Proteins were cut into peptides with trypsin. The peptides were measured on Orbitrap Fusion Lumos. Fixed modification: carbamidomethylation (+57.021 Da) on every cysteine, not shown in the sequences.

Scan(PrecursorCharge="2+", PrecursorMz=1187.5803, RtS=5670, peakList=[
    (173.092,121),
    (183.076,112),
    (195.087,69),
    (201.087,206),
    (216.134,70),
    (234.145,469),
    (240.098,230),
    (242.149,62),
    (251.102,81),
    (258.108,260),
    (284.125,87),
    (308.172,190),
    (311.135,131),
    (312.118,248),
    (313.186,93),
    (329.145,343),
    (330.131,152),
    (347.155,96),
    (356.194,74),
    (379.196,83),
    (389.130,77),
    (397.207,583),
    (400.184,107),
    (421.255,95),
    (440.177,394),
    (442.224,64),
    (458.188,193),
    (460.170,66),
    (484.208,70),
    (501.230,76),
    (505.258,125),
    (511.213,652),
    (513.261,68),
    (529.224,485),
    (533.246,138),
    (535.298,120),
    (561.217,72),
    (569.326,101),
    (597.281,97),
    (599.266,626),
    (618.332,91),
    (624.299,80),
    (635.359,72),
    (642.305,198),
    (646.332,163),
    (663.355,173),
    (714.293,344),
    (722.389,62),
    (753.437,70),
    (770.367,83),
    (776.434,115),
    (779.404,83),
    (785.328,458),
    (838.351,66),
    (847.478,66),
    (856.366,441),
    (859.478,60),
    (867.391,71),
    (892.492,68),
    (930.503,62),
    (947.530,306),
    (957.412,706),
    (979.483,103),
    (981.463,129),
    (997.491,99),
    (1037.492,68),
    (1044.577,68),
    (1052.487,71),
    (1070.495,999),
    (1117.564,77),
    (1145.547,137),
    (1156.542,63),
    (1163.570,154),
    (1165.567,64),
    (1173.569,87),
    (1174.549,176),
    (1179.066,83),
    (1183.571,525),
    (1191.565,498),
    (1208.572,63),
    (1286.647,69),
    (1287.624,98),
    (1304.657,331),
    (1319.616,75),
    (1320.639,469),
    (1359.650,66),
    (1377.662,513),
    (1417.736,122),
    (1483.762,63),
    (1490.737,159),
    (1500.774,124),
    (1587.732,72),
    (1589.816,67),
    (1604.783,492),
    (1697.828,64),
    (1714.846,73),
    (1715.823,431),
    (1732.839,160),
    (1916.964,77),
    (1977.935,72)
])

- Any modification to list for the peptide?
  None to report.

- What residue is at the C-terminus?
  That is lysine (K).

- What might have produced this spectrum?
  EAEQALQNLGHILTAADSDYSK, 0.99

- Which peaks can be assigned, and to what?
  173.092 = a2; 183.076 = b2-18; 195.087 = internal-GH; 201.087 = b2; 216.134 = y2-18; 234.145 = y2; 240.098 = internal-EQ-18; 242.149 = internal-LQ; 251.102 = internal-YS; 258.108 = internal-EQ; 308.172 = internal-LGH; 311.135 = internal-AEQ-18; 312.118 = b3-18; 313.186 = internal-QAL; 329.145 = internal-AEQ; 330.131 = b3; 356.194 = internal-LQN; 379.196 = y3-18; 389.130 = internal-ADSD; 397.207 = y3; 400.184 = internal-AEQA; 421.255 = internal-LGHI; 440.177 = b4-18; 458.188 = b4; 501.230 = a5; 511.213 = b5-18; 529.224 = b5; 599.266 = y5; 624.299 = b6-18; 642.305 = b6; 714.293 = y6; 770.367 = b7; 785.328 = y7; 838.351 = y8-18; 856.366 = y8; 867.391 = b8-17; 957.412 = y9; 979.483 = b9-18; 997.491 = b9; 1037.492 = b10-17; 1052.487 = y10-18; 1070.495 = y10; 1163.570 = a11; 1165.567 = y11-18; 1173.569 = b11-18; 1174.549 = b11-17; 1179.066 = precursor-17^2+; 1183.571 = y11; 1191.565 = b11; 1286.647 = b12-18; 1287.624 = b12-17; 1304.657 = b12; 1320.639 = y12; 1359.650 = y13-18; 1377.662 = y13; 1417.736 = b13; 1490.737 = y14; 1500.774 = b14-18; 1589.816 = b15; 1604.783 = y15; 1714.846 = y16-18; 1715.823 = y16-17; 1732.839 = y16; 1916.964 = y18; 1977.935 = b19

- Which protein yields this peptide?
  Uncharacterized protein (g.26113, A0A1B6GZT3, Cuerna arida), residues 55 to 76 (not unique: other genes encoding it, 1).

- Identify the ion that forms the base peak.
  The signal at m/z 1070.495 is annotated y10: the last 10 residues (LTAADSDYSK), charge 1+.

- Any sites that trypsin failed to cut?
  Count: 0.

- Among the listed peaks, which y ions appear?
  y2, y3, y5, y6, y7, y8, y9, y10, y11, y12, y13, y14, y15, y16 and y18.